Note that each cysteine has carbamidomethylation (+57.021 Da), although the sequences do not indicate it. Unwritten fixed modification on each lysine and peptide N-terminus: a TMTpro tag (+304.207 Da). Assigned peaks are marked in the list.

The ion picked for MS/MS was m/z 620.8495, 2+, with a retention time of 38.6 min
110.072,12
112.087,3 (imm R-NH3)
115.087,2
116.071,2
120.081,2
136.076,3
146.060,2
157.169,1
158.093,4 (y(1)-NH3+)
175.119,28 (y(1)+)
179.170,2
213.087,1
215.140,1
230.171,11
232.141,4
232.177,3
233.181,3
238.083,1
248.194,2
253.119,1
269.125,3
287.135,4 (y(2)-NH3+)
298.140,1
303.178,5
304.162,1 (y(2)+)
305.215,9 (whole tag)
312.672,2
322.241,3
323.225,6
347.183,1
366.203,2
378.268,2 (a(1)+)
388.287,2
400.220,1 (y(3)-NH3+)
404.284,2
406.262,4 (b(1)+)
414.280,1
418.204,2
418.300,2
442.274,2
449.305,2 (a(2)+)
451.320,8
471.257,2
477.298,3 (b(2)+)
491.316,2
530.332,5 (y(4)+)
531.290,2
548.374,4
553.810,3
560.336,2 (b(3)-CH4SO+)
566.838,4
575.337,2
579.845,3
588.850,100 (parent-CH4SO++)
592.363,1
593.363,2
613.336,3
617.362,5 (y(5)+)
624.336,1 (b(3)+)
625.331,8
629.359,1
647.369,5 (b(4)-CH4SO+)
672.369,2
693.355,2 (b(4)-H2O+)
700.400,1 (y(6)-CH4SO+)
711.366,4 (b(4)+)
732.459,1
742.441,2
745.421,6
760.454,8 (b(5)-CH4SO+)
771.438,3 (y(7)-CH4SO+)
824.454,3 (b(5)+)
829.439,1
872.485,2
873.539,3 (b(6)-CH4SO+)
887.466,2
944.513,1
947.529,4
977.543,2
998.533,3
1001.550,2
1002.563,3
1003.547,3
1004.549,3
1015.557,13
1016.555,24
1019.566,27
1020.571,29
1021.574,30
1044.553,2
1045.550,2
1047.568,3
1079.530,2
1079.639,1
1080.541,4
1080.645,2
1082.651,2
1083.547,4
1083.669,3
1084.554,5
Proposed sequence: TAM(+15.99)SLIER
How sure: probable, 90%
Mods: oxidation on M3; Precursor error: +2.2 ppm; Matched intensity: 38%; Backbone bonds with an ion: 7 of 7; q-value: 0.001; Organism: Homo sapiens; Order not shown by the fragments: none

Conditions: Experimental condition: organism: Homo sapiens; influenza A virus; strain: A549; material: cells; fraction: F13. For digestion, trypsin was used. Fragmentation | HCD.